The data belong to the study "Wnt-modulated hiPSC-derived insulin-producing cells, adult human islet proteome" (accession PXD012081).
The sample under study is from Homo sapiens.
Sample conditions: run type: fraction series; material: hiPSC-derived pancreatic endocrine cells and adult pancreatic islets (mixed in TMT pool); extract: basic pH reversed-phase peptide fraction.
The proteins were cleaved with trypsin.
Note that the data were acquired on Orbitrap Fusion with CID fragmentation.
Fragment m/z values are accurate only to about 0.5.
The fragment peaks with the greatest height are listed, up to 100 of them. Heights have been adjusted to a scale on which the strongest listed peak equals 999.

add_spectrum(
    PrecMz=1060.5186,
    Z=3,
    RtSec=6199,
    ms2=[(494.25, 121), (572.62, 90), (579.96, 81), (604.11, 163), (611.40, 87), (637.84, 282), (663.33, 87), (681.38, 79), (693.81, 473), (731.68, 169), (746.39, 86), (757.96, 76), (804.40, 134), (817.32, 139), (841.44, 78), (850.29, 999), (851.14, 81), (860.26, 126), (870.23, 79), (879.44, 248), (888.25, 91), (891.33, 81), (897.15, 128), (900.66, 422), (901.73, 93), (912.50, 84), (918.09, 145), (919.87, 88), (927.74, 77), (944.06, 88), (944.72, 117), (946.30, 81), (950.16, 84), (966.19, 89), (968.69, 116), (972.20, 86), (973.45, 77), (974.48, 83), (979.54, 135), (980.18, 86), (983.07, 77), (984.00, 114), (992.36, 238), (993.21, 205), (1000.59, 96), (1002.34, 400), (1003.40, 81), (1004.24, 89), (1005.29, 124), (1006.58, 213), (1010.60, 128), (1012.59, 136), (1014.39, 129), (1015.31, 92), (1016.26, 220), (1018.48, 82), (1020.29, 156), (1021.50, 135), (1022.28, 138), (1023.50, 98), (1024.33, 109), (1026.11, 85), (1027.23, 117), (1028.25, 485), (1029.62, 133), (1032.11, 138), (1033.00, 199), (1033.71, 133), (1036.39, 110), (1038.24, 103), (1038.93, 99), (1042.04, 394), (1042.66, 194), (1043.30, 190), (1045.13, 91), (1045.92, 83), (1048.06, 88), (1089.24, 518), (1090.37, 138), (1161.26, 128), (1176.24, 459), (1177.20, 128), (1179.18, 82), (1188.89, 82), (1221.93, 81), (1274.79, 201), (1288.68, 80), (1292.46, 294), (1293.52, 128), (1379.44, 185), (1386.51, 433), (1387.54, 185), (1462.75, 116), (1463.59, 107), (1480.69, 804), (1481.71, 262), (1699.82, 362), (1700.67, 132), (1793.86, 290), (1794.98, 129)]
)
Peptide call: [TMT6plex]-NSVDTATSSSLSTPSEPLSPTSSLGEERN [99%]
Modifications: a TMT 6/10/11-plex tag on the N-terminus | Chemical formula: C127[13C]4H216N35[15N]O55 | Calculated monoisotopic mass: 3178.5316 Da | Mass error: +0.7 ppm | Backbone bonds with an ion: 13 of 28 | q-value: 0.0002 | Source protein: Glycogen [starch] synthase, muscle (GYS1, P13807) | Neutral mass: 3178.534 Da | Stretches of unproven order: N1-T5, T7-S8, S9-L11, P14-E16, P17-L18, S23-L24, G25-N29
Peak labels:
604.11	y5
693.81	y13²⁺
746.39	b5
804.40	y7
817.32	b6
841.44	y16-H2O²⁺
850.29	y16²⁺
891.33	y8
900.66	y17²⁺
992.36	y9
1002.34	b18²⁺
1005.29	b8
1089.24	y10
1090.37	y10 isotope
1176.24	y11
1177.20	y11 isotope
1288.68	b24²⁺
1292.46	b11
1293.52	b11 isotope
1379.44	b12
1386.51	y13
1387.54	y13 isotope
1480.69	b13
1481.71	b13 isotope
1699.82	y16
1700.67	y16 isotope
1793.86	b16
1794.98	b16 isotope